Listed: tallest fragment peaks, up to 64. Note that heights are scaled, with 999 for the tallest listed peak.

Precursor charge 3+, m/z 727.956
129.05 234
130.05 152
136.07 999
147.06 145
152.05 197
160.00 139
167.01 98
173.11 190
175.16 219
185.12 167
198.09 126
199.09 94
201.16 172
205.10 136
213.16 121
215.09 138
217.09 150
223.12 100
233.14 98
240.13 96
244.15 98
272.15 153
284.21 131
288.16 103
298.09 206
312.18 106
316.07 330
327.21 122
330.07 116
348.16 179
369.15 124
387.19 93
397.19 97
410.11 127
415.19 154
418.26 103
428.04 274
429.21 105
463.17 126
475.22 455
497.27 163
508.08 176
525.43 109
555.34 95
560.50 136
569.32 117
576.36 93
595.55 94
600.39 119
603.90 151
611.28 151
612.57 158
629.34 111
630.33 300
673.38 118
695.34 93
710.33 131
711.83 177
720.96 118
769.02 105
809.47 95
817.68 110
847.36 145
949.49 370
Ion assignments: y1 175.16 | y10²⁺ 595.55 | b2 233.14 | b10²⁺ 497.27 | y2-H3PO4 244.15 | y4-H3PO4 418.26 | y5-H3PO4 555.34 | b3-H2O 316.07 | b4-H2O 415.19 | a2 205.10 | b2-H2O or y3²⁺ 215.09 | parent-H3PO4³⁺ 695.34
Candidate peptides:
  MTTVLSESSGPSNAS[Phospho]HSSS[Phospho]R	very low
  MTTVLSESSGPSNAS[Phospho]HS[Phospho]SSR	very low
  MTTVLSESSGPS[Phospho]NASHS[Phospho]SSR	very low
  MTTVLSESSGPS[Phospho]NASHSSS[Phospho]R	very low
Measured neutral mass: 2180.846 Da

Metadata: Sample organism: Mus musculus. MS/MS acquired on Orbitrap Fusion Lumos. Low-resolution MS/MS; allow 0.5 m/z on fragment masses.